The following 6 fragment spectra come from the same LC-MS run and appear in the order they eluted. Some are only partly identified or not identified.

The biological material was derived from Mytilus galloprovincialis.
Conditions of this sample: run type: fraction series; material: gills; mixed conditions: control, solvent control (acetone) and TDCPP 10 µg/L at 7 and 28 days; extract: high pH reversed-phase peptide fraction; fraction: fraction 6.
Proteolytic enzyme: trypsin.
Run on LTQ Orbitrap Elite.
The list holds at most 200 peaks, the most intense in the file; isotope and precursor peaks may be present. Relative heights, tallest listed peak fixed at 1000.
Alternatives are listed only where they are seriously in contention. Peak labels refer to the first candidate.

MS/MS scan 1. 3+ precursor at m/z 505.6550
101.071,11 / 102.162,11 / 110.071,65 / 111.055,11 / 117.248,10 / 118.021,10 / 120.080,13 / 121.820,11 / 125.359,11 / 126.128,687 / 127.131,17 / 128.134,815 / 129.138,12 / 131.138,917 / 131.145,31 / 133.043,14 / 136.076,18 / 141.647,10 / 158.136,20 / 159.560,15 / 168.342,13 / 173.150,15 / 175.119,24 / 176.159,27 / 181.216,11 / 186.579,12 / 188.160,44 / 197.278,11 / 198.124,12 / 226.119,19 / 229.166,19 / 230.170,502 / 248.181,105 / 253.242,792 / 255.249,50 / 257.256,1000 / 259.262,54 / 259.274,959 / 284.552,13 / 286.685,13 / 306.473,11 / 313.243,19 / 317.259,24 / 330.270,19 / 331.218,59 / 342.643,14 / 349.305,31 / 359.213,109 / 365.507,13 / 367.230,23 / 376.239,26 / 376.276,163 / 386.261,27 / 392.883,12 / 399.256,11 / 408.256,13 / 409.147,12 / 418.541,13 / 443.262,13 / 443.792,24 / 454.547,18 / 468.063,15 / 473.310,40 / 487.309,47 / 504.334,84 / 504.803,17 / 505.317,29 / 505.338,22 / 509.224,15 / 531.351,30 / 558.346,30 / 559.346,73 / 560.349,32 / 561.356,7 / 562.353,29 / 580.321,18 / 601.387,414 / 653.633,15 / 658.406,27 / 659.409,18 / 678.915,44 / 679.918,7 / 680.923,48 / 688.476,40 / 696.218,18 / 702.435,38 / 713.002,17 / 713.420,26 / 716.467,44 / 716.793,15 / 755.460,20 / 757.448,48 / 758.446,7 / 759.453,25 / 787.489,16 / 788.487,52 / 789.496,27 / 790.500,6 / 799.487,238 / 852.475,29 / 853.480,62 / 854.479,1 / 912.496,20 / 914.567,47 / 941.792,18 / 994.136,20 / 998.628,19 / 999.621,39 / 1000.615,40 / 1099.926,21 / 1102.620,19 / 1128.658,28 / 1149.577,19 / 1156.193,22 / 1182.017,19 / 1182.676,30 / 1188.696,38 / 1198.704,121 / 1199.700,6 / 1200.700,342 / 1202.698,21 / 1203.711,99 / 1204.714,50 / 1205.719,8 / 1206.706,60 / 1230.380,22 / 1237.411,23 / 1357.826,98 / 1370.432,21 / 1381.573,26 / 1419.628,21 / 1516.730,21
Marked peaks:
imm(Q)	101.071
reporter ion	126.128
reporter ion	127.131
reporter ion	128.134
reporter ion	129.138
reporter ion	131.138
reporter ion	131.145
cleaved tag	230.170
a1	331.218
b1	359.213
y1	376.276
y2-17	487.309
y3	601.387
a2	688.476
y4	702.435
b2	716.467
y5	799.487
b4	914.567
Match: (tmt)-EK(tmt)PTPQK(tmt)
Chance of being right: 0.80

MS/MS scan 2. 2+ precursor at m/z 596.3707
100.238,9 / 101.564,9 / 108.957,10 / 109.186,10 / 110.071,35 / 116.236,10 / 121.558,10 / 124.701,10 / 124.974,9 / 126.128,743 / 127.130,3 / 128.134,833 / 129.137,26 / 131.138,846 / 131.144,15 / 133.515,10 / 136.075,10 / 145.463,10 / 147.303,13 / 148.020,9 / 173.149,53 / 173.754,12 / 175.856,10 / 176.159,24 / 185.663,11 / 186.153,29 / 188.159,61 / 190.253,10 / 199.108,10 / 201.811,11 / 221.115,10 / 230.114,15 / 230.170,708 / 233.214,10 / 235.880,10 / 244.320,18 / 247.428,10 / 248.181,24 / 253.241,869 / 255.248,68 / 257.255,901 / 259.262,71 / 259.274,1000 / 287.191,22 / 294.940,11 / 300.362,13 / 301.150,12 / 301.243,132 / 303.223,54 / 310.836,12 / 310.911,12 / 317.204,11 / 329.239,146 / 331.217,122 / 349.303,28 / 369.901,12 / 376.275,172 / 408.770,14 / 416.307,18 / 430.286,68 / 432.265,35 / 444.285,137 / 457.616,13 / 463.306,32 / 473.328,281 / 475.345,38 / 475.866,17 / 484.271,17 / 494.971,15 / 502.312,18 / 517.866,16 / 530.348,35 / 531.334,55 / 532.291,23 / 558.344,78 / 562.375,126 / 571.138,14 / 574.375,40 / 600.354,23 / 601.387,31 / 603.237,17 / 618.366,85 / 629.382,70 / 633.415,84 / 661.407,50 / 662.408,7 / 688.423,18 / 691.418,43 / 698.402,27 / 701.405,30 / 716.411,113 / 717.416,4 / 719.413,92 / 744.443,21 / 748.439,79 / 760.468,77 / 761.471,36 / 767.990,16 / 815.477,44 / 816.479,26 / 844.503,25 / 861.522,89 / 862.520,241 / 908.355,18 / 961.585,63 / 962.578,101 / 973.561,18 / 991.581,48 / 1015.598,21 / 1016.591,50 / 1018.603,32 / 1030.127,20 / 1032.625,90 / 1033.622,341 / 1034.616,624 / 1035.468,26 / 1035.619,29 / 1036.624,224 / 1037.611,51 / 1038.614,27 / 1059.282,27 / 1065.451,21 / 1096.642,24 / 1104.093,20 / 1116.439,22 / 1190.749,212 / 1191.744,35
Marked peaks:
reporter ion	126.128
reporter ion	127.130
reporter ion	128.134
reporter ion	129.137
reporter ion	131.138
reporter ion	131.144
cleaved tag	230.170
a1	303.223
b1	331.217
y1	376.275
a2	416.307
y2	473.328
b3	531.334
y3	574.375
b4-18	600.354
b4	618.366
y4	661.407
y4 iso1	662.408
a5	691.418
b5-18	701.405
b5	719.413
y5	748.439
y6-17	844.503
y6	861.522
Match: (tmt)-TLSSTPK(tmt)
Chance of being right: 0.90
Monoisotopic mass: 1190.7276 Da

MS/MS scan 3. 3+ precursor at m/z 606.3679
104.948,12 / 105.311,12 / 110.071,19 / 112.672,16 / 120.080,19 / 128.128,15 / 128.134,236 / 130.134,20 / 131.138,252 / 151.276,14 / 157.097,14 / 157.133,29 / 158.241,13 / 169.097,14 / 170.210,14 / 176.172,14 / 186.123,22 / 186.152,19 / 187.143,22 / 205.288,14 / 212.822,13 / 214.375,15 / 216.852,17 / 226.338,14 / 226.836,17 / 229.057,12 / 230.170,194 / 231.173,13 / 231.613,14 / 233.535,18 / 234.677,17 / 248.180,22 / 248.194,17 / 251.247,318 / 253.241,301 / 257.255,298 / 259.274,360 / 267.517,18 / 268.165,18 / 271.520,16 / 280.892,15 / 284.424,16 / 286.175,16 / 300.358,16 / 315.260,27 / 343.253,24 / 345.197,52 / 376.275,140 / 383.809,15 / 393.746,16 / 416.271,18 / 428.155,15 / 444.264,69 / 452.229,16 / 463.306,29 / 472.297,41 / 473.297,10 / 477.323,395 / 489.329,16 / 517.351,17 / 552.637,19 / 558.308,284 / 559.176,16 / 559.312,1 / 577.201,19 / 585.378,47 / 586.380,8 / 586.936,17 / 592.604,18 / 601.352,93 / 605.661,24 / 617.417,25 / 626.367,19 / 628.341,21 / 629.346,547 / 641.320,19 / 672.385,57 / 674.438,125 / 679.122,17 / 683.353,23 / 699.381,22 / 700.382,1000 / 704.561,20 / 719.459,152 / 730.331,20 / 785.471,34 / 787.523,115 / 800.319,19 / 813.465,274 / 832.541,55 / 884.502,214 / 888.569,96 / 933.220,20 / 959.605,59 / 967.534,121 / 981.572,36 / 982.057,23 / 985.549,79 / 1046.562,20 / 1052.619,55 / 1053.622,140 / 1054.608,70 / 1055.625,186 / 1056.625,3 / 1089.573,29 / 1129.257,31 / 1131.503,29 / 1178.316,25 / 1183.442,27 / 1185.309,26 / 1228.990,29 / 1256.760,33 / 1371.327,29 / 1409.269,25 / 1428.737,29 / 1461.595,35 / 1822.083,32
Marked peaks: no assignments
Match: none found

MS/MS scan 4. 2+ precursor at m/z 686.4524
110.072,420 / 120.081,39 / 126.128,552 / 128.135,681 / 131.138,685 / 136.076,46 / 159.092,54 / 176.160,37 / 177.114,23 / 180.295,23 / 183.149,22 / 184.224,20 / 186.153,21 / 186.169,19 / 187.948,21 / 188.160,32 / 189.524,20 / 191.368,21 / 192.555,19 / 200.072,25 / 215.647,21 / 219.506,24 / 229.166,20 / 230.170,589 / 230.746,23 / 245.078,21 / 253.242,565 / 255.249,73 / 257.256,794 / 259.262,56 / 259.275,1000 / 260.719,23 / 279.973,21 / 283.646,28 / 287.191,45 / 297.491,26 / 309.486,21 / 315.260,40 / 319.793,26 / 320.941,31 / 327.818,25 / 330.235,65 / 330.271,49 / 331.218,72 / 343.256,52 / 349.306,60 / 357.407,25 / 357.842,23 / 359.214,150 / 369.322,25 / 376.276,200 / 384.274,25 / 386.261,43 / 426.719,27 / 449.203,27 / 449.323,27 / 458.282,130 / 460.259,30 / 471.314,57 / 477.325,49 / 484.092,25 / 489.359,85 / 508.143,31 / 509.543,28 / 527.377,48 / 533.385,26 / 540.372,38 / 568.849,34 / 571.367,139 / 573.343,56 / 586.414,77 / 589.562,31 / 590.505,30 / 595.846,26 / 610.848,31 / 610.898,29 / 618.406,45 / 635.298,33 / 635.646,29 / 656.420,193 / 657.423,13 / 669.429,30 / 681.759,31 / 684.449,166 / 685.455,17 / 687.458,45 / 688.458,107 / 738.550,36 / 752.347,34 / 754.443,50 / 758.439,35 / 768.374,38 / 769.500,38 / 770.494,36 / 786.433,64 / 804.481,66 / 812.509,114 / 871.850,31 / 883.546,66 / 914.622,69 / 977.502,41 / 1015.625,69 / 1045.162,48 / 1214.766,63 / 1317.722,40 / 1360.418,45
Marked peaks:
reporter ion	126.128
reporter ion	128.135
reporter ion	131.138
cleaved tag	230.170
a1	331.218
b1	359.214
y1	376.276
b2	458.282
y2	489.359
b3	571.367
b4	684.449
b4 iso1	685.455
y4	688.458
b5	812.509
b6	883.546
y6	914.622
Match: (tmt)-EVLLQAIK(tmt)
Chance of being right: 0.75

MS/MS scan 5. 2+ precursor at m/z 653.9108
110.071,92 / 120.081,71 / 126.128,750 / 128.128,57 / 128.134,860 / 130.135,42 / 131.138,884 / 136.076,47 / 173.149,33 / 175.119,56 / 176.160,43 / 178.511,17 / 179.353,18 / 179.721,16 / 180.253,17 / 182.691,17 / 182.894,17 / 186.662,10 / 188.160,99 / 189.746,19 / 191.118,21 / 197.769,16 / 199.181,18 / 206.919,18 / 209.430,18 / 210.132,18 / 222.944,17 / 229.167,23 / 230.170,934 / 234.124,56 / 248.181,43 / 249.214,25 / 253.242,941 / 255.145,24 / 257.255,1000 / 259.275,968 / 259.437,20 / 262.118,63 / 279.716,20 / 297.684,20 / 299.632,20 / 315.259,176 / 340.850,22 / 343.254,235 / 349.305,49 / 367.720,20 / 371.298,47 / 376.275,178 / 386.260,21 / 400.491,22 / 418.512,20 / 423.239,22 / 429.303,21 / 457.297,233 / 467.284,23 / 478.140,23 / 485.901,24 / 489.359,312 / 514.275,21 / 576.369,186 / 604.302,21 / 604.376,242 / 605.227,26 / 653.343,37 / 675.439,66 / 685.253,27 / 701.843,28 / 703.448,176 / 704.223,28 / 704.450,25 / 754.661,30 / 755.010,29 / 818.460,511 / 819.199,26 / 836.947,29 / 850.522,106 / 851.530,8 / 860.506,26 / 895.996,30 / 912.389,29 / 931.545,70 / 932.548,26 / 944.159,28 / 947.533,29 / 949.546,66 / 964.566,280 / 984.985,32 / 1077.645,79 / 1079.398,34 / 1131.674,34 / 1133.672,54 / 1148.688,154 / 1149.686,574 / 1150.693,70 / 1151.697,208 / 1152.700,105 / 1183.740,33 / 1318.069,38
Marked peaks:
imm(F)	120.081
reporter ion	126.128
reporter ion	128.128
reporter ion	128.134
reporter ion	130.135
reporter ion	131.138
cleaved tag	230.170
a1	315.259
b1	343.254
y1	376.275
a2	429.303
b2	457.297
y2	489.359
a3	576.369
y4	703.448
y4 iso1	704.450
b5	818.460
y5	850.522
y5 iso1	851.530
b6	931.545
b6 iso1	932.548
y6-17	947.533
y6	964.566
Match: (tmt)-INFVDLK(tmt)
Chance of being right: 0.55

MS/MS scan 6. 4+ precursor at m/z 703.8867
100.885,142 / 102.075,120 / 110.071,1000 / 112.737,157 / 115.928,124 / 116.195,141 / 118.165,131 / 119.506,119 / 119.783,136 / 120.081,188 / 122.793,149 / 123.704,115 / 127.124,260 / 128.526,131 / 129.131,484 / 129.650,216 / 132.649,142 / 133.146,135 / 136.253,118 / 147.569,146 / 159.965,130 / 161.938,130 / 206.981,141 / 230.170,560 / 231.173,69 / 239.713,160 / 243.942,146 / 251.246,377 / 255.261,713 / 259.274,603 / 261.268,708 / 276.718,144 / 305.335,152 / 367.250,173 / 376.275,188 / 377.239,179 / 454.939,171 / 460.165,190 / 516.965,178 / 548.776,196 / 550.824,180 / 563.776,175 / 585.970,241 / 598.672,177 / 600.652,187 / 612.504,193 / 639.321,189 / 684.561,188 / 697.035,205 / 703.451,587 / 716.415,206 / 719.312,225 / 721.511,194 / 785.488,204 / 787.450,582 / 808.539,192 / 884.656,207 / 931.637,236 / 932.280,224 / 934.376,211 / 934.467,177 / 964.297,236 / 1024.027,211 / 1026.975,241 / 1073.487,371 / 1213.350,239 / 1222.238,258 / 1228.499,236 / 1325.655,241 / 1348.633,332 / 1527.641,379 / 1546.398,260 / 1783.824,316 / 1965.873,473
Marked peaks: no assignments
Match: no reliable match